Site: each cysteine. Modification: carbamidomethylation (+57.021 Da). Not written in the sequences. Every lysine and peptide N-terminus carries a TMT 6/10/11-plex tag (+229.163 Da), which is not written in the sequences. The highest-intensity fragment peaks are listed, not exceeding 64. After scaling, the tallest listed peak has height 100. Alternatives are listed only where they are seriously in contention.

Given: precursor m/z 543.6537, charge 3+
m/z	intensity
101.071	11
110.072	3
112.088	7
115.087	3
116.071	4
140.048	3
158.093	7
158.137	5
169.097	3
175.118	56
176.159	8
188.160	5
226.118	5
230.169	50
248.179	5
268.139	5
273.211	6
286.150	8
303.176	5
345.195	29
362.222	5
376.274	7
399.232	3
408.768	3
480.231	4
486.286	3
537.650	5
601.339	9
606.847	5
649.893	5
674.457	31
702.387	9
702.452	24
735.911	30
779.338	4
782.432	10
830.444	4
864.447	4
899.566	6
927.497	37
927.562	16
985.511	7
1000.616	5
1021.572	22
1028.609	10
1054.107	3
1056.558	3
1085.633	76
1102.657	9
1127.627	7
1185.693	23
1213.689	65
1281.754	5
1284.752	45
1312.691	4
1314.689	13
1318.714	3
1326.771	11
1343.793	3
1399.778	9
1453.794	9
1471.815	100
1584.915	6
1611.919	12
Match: DKPQTGQIQR
Reliability: 0.99
Chemical formula: C64[13C]8H123N19[15N]2O21 | Theoretical neutral mass: 1627.9411 Da | Mass error: -1.2 ppm | Bonds covered: 9 of 9 | Species: Nematostella vectensis
Identified fragments: 175.118: y1 +R; 303.176: y2 +Q; 601.339: y5 +GQI; 702.387: y6 +T; 830.444: y7 +Q; 927.497: y8 +P; 1284.752: y9 +K; 345.195: b1 +D; 702.452: b2 +K; 927.562: b4 +PQ; 1028.609: b5 +T; 1085.633: b6 +G; 1213.689: b7 +Q; 1326.771: b8 +I; 158.093: y1-17; 286.150: y2-17; 399.232: y3-17; 674.457: a2; 899.566: a4; 1000.616: a5; 1185.693: a7; 537.650: precursor-18^3+; 226.118: internal PQ; 101.071: Q immonium; 112.088: R-17 immonium; 230.169: whole tag

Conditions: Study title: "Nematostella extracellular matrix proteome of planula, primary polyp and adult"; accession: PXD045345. The sample is from Nematostella vectensis. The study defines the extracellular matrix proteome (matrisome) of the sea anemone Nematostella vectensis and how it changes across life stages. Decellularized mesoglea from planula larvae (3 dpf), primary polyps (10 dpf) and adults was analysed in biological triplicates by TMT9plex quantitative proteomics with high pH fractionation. Recorded for this sample: material: decellularized mesoglea (extracellular matrix). The sample was digested using trypsin. Acquisition instrument: Q Exactive.